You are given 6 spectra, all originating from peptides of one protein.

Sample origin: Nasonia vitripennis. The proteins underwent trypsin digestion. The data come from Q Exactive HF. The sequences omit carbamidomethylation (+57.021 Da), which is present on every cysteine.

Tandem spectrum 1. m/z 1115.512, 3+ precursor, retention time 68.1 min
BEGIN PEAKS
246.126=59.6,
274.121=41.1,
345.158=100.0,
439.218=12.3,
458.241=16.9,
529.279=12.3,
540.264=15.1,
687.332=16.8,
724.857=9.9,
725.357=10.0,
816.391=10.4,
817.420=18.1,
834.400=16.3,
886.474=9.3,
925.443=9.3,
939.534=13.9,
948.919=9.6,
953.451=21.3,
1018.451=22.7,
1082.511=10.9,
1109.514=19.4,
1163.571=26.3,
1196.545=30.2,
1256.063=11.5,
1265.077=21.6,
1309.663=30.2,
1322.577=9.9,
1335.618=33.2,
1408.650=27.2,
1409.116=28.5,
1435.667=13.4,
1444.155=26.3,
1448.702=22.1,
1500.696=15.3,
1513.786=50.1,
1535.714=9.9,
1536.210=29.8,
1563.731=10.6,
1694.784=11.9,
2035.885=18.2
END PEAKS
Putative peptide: CLALATADHPMKPEDMDLGDSNKFFTYEK
P(correct): 99%
Other possibilities: none
Identified fragments:
BEGIN PEAKS
246.126=59.6 a(2),
274.121=41.1 b(2),
345.158=100.0 b(3),
439.218=12.3 y(3),
458.241=16.9 b(4),
529.279=12.3 b(5),
540.264=15.1 y(4),
687.332=16.8 y(5),
724.857=9.9 y(12)++,
725.357=10.0 y(12)++ isotope,
816.391=10.4 b(8),
817.420=18.1 unknown,
834.400=16.3 y(6),
886.474=9.3 unknown,
925.443=9.3 unknown,
939.534=13.9 unknown,
948.919=9.6 b(17)++,
953.451=21.3 b(9),
1018.451=22.7 y(17)++,
1082.511=10.9 y(18)++,
1109.514=19.4 p-H2O+++,
1163.571=26.3 y(9),
1196.545=30.2 y(20)++,
1256.063=11.5 b(23)++,
1265.077=21.6 y(21)++,
1309.663=30.2 unknown,
1322.577=9.9 y(22)++,
1335.618=33.2 y(11),
1408.650=27.2 unknown,
1409.116=28.5 unknown,
1435.667=13.4 unknown,
1444.155=26.3 y(25)++,
1448.702=22.1 y(12),
1500.696=15.3 y(26)++,
1513.786=50.1 unknown,
1535.714=9.9 b(14),
1536.210=29.8 y(27)++,
1563.731=10.6 y(13),
1694.784=11.9 y(14),
2035.885=18.2 y(17)
END PEAKS

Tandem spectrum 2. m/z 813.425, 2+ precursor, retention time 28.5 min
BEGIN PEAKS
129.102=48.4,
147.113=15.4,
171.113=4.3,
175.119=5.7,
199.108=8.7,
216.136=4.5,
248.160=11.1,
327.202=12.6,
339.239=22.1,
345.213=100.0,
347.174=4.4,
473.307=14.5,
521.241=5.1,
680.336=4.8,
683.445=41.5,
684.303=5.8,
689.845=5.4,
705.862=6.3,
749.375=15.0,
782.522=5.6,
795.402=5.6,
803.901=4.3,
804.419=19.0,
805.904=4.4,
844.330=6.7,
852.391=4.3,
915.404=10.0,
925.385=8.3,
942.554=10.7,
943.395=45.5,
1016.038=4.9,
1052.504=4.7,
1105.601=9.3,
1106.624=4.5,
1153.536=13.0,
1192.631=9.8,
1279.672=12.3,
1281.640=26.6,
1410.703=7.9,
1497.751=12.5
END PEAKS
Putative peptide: KSMSSYCVPLKPTK
P(correct): 99%
Other possibilities: none
Identified fragments:
BEGIN PEAKS
129.102=48.4 y(1)-H2O,
147.113=15.4 y(1),
171.113=4.3 unknown,
175.119=5.7 unknown,
199.108=8.7 b(2)-NH3,
216.136=4.5 b(2),
248.160=11.1 y(2),
327.202=12.6 y(3)-H2O,
339.239=22.1 internal PLK,
345.213=100.0 y(3),
347.174=4.4 b(3),
473.307=14.5 y(4),
521.241=5.1 b(5),
680.336=4.8 unknown,
683.445=41.5 y(6),
684.303=5.8 b(6),
689.845=5.4 b(12)++,
705.862=6.3 y(12)++,
749.375=15.0 y(13)++,
782.522=5.6 y(7),
795.402=5.6 unknown,
803.901=4.3 unknown,
804.419=19.0 p-H2O++,
805.904=4.4 unknown,
844.330=6.7 b(7),
852.391=4.3 unknown,
915.404=10.0 a(8),
925.385=8.3 b(8)-H2O,
942.554=10.7 y(8),
943.395=45.5 b(8),
1016.038=4.9 unknown,
1052.504=4.7 unknown,
1105.601=9.3 y(9),
1106.624=4.5 unknown,
1153.536=13.0 b(10),
1192.631=9.8 y(10),
1279.672=12.3 y(11),
1281.640=26.6 b(11),
1410.703=7.9 y(12),
1497.751=12.5 y(13)
END PEAKS

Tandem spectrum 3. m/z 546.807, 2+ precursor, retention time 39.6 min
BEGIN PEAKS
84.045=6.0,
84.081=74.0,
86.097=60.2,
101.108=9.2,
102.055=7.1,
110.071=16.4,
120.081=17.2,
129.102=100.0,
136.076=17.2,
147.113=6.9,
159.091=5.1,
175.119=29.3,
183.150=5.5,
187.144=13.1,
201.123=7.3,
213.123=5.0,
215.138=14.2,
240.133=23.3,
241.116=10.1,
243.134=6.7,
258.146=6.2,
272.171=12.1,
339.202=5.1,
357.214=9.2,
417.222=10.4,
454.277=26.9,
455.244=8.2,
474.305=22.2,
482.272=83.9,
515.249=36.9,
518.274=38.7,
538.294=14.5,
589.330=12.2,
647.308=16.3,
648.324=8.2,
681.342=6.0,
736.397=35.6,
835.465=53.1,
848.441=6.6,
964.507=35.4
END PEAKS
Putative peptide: KEVFDSIVR
P(correct): 99%
Other possibilities: none
Identified fragments:
BEGIN PEAKS
84.045=6.0 immonium E-H2O,
84.081=74.0 immonium K-NH3,
86.097=60.2 immonium L/I,
101.108=9.2 a(1),
102.055=7.1 immonium E,
110.071=16.4 unknown,
120.081=17.2 immonium F,
129.102=100.0 unknown,
136.076=17.2 unknown,
147.113=6.9 unknown,
159.091=5.1 unknown,
175.119=29.3 y(1),
183.150=5.5 unknown,
187.144=13.1 unknown,
201.123=7.3 unknown,
213.123=5.0 unknown,
215.138=14.2 unknown,
240.133=23.3 b(2)-H2O,
241.116=10.1 b(2)-NH3,
243.134=6.7 unknown,
258.146=6.2 b(2),
272.171=12.1 unknown,
339.202=5.1 b(3)-H2O,
357.214=9.2 b(3),
417.222=10.4 unknown,
454.277=26.9 unknown,
455.244=8.2 unknown,
474.305=22.2 y(4),
482.272=83.9 unknown,
515.249=36.9 unknown,
518.274=38.7 unknown,
538.294=14.5 p-NH3++,
589.330=12.2 y(5),
647.308=16.3 unknown,
648.324=8.2 unknown,
681.342=6.0 unknown,
736.397=35.6 y(6),
835.465=53.1 y(7),
848.441=6.6 unknown,
964.507=35.4 y(8)
END PEAKS

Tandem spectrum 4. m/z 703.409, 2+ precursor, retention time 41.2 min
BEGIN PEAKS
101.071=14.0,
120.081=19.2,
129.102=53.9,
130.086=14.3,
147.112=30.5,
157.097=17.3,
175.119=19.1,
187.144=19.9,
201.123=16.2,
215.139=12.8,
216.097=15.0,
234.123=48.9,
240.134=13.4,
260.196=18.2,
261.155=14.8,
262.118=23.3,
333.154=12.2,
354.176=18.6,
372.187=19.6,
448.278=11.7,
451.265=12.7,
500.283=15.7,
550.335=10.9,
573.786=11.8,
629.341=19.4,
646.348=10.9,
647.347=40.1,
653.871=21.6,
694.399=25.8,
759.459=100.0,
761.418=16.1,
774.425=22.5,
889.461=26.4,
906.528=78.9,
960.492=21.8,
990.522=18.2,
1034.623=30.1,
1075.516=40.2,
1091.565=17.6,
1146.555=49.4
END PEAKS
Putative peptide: VGSQKFPLTSTLK
P(correct): 99%
Other possibilities: none
Identified fragments:
BEGIN PEAKS
101.071=14.0 immonium Q,
120.081=19.2 immonium F,
129.102=53.9 a(2),
130.086=14.3 y(1)-NH3,
147.112=30.5 y(1),
157.097=17.3 b(2),
175.119=19.1 unknown,
187.144=19.9 internal LT-CO,
201.123=16.2 unknown,
215.139=12.8 internal LT,
216.097=15.0 internal SQ,
234.123=48.9 unknown,
240.134=13.4 unknown,
260.196=18.2 y(2),
261.155=14.8 unknown,
262.118=23.3 unknown,
333.154=12.2 unknown,
354.176=18.6 b(4)-H2O,
372.187=19.6 b(4),
448.278=11.7 y(4),
451.265=12.7 unknown,
500.283=15.7 b(5),
550.335=10.9 unknown,
573.786=11.8 unknown,
629.341=19.4 b(6)-H2O,
646.348=10.9 unknown,
647.347=40.1 b(6),
653.871=21.6 y(12)++,
694.399=25.8 p-H2O++,
759.459=100.0 y(7),
761.418=16.1 unknown,
774.425=22.5 unknown,
889.461=26.4 unknown,
906.528=78.9 y(8),
960.492=21.8 unknown,
990.522=18.2 unknown,
1034.623=30.1 y(9),
1075.516=40.2 unknown,
1091.565=17.6 unknown,
1146.555=49.4 unknown
END PEAKS
Probable co-eluting peptide: NFADADSHVYIR, charge 2, m/z 704.34; its peaks: y(1) 175.119, b(2) 262.118, b(3) 333.154, y(3) 451.265, y(4) 550.335, y(6) 774.425, y(8) 960.492, y(9) 1075.516, y(10) 1146.555

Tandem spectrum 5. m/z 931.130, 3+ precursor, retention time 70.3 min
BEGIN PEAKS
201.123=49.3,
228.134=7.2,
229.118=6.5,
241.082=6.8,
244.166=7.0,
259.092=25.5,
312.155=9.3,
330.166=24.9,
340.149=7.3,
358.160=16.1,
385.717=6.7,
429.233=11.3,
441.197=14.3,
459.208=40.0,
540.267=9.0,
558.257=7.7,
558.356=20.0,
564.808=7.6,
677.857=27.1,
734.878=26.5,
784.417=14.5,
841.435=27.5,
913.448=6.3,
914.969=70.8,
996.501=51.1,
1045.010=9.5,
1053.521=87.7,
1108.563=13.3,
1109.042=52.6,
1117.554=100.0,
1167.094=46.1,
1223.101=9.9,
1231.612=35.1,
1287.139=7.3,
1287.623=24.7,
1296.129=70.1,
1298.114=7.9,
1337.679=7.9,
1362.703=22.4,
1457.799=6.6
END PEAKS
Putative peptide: TVEEVQNYFNVNPETGLSPDQVRR
P(correct): 99%
Other possibilities: none
Identified fragments:
BEGIN PEAKS
201.123=49.3 b(2),
228.134=7.2 internal VQ,
229.118=6.5 internal VE,
241.082=6.8 internal EE-H2O,
244.166=7.0 unknown,
259.092=25.5 internal EE,
312.155=9.3 b(3)-H2O,
330.166=24.9 b(3),
340.149=7.3 internal VEE-H2O,
358.160=16.1 internal VEE,
385.717=6.7 y(6)++,
429.233=11.3 y(7)++,
441.197=14.3 b(4)-H2O,
459.208=40.0 b(4),
540.267=9.0 b(5)-H2O,
558.257=7.7 unknown,
558.356=20.0 unknown,
564.808=7.6 y(10)++,
677.857=27.1 y(12)++,
734.878=26.5 y(13)++,
784.417=14.5 y(14)++,
841.435=27.5 y(15)++,
913.448=6.3 unknown,
914.969=70.8 y(16)++,
996.501=51.1 y(17)++,
1045.010=9.5 y(18)-NH3++,
1053.521=87.7 y(18)++,
1108.563=13.3 unknown,
1109.042=52.6 y(19)-NH3++,
1117.554=100.0 y(19)++,
1167.094=46.1 y(20)++,
1223.101=9.9 y(21)-NH3++,
1231.612=35.1 y(21)++,
1287.139=7.3 unknown,
1287.623=24.7 y(22)-NH3++,
1296.129=70.1 y(22)++,
1298.114=7.9 unknown,
1337.679=7.9 y(12)-NH3,
1362.703=22.4 unknown,
1457.799=6.6 unknown
END PEAKS

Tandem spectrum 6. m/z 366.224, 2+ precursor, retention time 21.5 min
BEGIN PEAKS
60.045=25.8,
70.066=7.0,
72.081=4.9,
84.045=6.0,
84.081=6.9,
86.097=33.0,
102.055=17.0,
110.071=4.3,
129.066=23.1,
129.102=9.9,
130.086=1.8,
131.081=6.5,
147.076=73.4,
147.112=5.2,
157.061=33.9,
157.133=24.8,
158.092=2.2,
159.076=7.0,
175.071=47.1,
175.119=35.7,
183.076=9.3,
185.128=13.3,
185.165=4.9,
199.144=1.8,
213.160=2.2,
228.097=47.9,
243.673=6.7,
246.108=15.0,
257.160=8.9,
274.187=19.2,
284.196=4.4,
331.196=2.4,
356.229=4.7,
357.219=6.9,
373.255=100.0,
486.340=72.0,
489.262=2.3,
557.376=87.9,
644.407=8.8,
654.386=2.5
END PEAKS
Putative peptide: SSAIVVR
P(correct): 99%
Other possibilities: none
Identified fragments:
BEGIN PEAKS
60.045=25.8 a(1),
70.066=7.0 unknown,
72.081=4.9 immonium V,
84.045=6.0 unknown,
84.081=6.9 unknown,
86.097=33.0 immonium L/I,
102.055=17.0 unknown,
110.071=4.3 unknown,
129.066=23.1 unknown,
129.102=9.9 unknown,
130.086=1.8 unknown,
131.081=6.5 internal SA-CO,
147.076=73.4 a(2),
147.112=5.2 unknown,
157.061=33.9 b(2)-H2O,
157.133=24.8 internal AI-CO,
158.092=2.2 y(1)-NH3,
159.076=7.0 internal SA,
175.071=47.1 b(2),
175.119=35.7 y(1),
183.076=9.3 unknown,
185.128=13.3 internal AI,
185.165=4.9 internal IV-CO,
199.144=1.8 internal VV,
213.160=2.2 internal IV,
228.097=47.9 b(3)-H2O,
243.673=6.7 y(4)++,
246.108=15.0 b(3),
257.160=8.9 y(2)-NH3,
274.187=19.2 y(2),
284.196=4.4 internal AIV,
331.196=2.4 unknown,
356.229=4.7 y(3)-NH3,
357.219=6.9 p-H2O++,
373.255=100.0 y(3),
486.340=72.0 y(4),
489.262=2.3 unknown,
557.376=87.9 y(5),
644.407=8.8 y(6),
654.386=2.5 unknown
END PEAKS

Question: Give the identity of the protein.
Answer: Calcium-transporting ATPase (100113791, A0A7M7T782).

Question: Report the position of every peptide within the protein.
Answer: TVEEVQNYFNVNPETGLSPDQVRR (8-31), SSAIVVR (466-472), KSMSSYCVPLKPTK (492-505), VGSQKFPLTSTLK (530-542), CLALATADHPMKPEDMDLGDSNKFFTYEK (561-589), KEVFDSIVR (605-613).

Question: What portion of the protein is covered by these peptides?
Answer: Of the 1020 residues in the protein, the peptides cover 96, or 9%.